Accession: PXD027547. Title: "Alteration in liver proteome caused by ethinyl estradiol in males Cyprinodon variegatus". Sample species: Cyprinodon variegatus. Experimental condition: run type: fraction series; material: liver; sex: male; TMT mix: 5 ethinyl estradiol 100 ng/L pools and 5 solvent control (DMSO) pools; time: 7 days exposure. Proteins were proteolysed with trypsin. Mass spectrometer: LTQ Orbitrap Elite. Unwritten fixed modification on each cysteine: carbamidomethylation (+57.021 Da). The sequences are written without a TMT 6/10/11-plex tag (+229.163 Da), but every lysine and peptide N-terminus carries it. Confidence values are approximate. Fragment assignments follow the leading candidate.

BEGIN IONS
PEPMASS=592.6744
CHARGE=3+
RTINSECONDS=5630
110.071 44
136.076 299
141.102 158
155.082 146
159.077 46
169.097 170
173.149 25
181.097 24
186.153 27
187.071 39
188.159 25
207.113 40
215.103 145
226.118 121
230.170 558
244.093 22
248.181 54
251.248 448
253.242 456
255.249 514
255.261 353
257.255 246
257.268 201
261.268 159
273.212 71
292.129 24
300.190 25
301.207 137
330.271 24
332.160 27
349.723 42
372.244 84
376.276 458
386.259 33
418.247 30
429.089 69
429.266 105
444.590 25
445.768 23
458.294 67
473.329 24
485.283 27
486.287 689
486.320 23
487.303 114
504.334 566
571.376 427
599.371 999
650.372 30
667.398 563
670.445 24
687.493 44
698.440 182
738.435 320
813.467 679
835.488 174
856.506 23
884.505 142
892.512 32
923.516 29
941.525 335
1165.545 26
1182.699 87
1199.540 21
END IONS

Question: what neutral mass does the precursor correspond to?
1775.001 Da, the result of (m/z minus 1.00728) times 3.

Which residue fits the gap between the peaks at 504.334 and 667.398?
A difference of 163.064 is observed; it matches tyrosine (Y), residue mass 163.063.

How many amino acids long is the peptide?
The peptide has 14 residues.

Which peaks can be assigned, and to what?
136.076 is immonium Y | 141.102 is internal PA-CO | 155.082 is internal GP | 159.077 is internal DA-CO | 169.097 is internal PA | 187.071 is internal DA | 215.103 is internal VD | 226.118 is internal AGP | 230.170 is cleaved tag | 244.093 is internal DAG | 273.212 is a(1) | 292.129 is internal YQ | 301.207 is b(1) | 332.160 is internal PAY | 372.244 is b(2) | 376.276 is y(1) | 418.247 is y(5)^2 | 429.266 is b(3) | 458.294 is a(4) | 486.287 is b(4) | 487.303 is y(2)-NH3 | 504.334 is y(2) | 571.376 is a(5) | 599.371 is b(5) | 650.372 is y(3)-NH3 | 667.398 is y(3) | 670.445 is a(6) | 698.440 is b(6) | 738.435 is y(4) | 813.467 is b(7) | 835.488 is y(5) | 856.506 is a(8) | 884.505 is b(8) | 892.512 is y(6) | 923.516 is b(9)-H2O | 941.525 is b(9)

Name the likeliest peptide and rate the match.
AAGGIVDAGPAYQK, probability 0.99

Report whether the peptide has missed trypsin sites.
No, none.

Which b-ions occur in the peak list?
b1, b2, b3, b4, b5, b6, b7, b8 and b9.